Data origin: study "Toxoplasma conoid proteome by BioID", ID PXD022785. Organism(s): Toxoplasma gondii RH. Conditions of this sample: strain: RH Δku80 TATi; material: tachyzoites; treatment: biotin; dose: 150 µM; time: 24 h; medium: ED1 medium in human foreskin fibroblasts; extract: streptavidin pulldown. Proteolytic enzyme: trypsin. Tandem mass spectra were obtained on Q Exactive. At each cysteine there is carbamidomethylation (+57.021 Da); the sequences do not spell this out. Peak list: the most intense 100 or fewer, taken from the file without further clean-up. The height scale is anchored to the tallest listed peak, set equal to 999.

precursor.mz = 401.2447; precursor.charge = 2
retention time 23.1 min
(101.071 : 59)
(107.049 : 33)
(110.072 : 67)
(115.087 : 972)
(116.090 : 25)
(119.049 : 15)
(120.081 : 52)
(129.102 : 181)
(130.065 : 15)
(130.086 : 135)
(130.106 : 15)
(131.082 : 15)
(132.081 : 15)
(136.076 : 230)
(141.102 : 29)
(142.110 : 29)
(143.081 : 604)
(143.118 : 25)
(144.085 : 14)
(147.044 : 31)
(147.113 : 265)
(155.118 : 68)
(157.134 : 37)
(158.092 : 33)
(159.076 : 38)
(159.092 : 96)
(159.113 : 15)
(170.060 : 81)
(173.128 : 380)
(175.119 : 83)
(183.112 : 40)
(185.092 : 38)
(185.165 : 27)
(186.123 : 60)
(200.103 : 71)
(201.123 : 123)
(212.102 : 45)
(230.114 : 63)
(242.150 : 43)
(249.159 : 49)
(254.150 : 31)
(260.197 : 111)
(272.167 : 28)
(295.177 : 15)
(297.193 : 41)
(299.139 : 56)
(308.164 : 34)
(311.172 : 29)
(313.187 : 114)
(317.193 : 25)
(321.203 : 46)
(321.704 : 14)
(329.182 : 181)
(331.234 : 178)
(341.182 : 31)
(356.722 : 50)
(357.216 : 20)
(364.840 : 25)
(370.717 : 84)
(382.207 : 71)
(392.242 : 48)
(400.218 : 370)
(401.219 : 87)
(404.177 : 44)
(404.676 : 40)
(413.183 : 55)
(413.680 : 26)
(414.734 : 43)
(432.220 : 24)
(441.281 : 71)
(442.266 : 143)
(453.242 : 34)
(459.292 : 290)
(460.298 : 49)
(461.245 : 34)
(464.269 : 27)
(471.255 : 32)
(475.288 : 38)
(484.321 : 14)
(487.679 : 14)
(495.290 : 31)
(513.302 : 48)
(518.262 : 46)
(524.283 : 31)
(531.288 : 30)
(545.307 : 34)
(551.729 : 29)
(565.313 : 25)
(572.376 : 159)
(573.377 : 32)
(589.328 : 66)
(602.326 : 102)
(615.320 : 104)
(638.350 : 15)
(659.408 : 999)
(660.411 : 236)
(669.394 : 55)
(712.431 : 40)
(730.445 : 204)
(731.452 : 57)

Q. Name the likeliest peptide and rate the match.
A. AASIQAIK
Match probability: 0.99

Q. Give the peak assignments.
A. 147.113 y1 | 260.197 y2 | 331.234 y3 | 459.292 y4 | 572.376 y5 | 659.408 y6 | 730.445 y7 | 143.081 b2 | 230.114 b3 | 471.255 b5 | 129.102 y1-H2O | 130.086 y1-NH3 | 441.281 y4-H2O | 442.266 y4-NH3 | 321.203 y6-H2O^2 | 712.431 y7-H2O | 356.722 y7-H2O^2 | 357.216 y7-NH3^2 | 212.102 b3-H2O | 453.242 b5-H2O | 524.283 b6-H2O | 638.350 b7-NH3 | 115.087 a2 | 392.242 parent-H2O^2 | 131.082 AS-CO internal | 159.076 AS internal | 173.128 SI-CO internal | 183.112 SI-H2O internal | 200.103 QA internal | 201.123 SI internal | 242.150 IQ internal | 311.172 SIQ-H2O internal | 313.187 IQA internal | 329.182 SIQ internal | 400.218 ASIQ internal | 101.071 Q immonium | 116.090 a2 13C | 130.106 y1-H2O 13C | 144.085 b2 13C | 321.704 y6-H2O^2 13C | 401.219 ASIQ internal 13C | 460.298 y4 13C | 573.377 y5 13C | 660.411 y6 13C | 731.452 y7 13C

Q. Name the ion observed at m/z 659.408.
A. The ion observed at m/z 659.408 is y6. It represents the last 6 residues (SIQAIK), charge 1+.

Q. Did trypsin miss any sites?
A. No site was missed.

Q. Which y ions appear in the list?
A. y1, y2, y3, y4, y5, y6 and y7.

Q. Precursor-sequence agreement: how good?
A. A theoretical m/z of 401.2451 puts the error at -0.9 ppm.